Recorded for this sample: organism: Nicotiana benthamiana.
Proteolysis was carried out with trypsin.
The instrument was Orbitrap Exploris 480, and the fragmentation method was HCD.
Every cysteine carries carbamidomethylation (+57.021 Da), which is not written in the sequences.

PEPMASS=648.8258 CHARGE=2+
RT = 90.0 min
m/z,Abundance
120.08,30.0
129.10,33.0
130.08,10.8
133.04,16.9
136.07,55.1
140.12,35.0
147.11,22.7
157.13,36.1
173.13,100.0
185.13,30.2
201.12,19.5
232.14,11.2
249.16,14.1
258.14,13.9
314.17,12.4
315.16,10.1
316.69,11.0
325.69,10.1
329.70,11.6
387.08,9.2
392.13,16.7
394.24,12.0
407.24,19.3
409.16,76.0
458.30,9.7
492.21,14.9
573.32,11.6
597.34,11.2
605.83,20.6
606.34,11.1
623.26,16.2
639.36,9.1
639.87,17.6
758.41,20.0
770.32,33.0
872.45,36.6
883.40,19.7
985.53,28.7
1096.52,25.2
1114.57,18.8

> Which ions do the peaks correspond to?
y1 +K (147.11), y4 +CNA (492.21), y5 +M (623.26), y6 +F (770.32), y7 +I (883.40), y10 +GGV (1096.52), b2 +SI (201.12), b3 +G (258.14), b4 +G (315.16), y1-18 (129.10), y1-17 (130.08), a2 (173.13), immonium F (120.08), immonium C(cam) (133.04)

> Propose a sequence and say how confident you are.
SIGGVIFMCNAK - very high